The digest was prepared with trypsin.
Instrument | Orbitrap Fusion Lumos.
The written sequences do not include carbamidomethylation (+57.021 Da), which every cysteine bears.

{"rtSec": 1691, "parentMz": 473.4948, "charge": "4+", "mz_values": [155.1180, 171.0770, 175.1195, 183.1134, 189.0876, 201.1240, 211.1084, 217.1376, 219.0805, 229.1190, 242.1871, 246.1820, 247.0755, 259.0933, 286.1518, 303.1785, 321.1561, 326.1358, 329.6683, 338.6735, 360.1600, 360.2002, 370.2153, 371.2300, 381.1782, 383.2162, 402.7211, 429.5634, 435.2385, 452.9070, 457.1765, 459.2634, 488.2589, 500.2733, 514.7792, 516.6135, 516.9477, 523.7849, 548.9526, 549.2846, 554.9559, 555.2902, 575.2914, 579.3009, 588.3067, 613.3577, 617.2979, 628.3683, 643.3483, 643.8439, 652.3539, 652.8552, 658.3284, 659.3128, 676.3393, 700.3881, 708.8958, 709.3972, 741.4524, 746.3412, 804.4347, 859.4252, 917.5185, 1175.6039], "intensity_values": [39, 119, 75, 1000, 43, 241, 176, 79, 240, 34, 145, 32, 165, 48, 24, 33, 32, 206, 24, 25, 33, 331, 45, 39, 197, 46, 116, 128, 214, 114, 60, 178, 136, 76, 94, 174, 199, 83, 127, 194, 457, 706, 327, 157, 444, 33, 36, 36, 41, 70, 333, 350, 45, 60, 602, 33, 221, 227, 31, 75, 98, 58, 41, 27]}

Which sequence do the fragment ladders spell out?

At charge 4+, a precursor m/z of 473.4948 gives a neutral mass of 1889.950 Da.

y ladder (C-terminus first), start = water + proton (19.018):
y1 175.1195: +156.1017 = R
y2 303.1785: +128.0590 = Q
y3 360.2002: +57.0217 = G
y4 488.2589: +128.0587 = Q
y5 575.2914: +87.0325 = S
y6 676.3393: +101.0479 = T
y7 804.4347: +128.0954 = K
y8 917.5185: +113.0838 = L/I
y10 1175.6039: +258.0854 = maybe E + E
Intact peptide (MH+) less the final y ion: 715.35 = a gap that this step does not resolve

Partial sequence: [gap 715.35][gap 258.0854]LKTSQGQR. L stands for leucine or isoleucine, which have the same mass.

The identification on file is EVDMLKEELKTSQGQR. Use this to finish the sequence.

715.35 Da is EVDMLK, whose residues add up to 715.357.
258.0854 Da is EE, whose residues add up to 258.085.
The whole peptide comes to 1889.952 Da, against 1889.950 measured.

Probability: 99%
Ions assigned:
171.0770 TS-H2O internal
175.1195 y1
189.0876 TS internal
201.1240 a2
211.1084 b2-H2O
219.0805 DM-CO internal
229.1190 b2
242.1871 LK internal
247.0755 DM internal
259.0933 EE internal
286.1518 y2-NH3
303.1785 y2
326.1358 b3-H2O
329.6683 y6-H2O++
338.6735 y6++
360.1600 DML internal
360.2002 y3
371.2300 LKE internal
402.7211 y7++
435.2385 y11+++
457.1765 b4-H2O
459.2634 y8++
488.2589 y4
500.2733 LKEE internal
514.7792 y9-H2O++
516.6135 y13+++
516.9477 y13+++ M+1
523.7849 y9++
554.9559 y14+++
555.2902 y14+++ M+1
575.2914 y5
579.3009 y10-H2O++
588.3067 y10++
643.3483 y11-H2O++
643.8439 y11-NH3++
652.3539 y11++
652.8552 y11++ M+1
658.3284 y6-H2O
659.3128 y6-NH3
676.3393 y6
700.3881 y12-NH3++
708.8958 y12++
709.3972 y12++ M+1
804.4347 y7
917.5185 y8
1175.6039 y10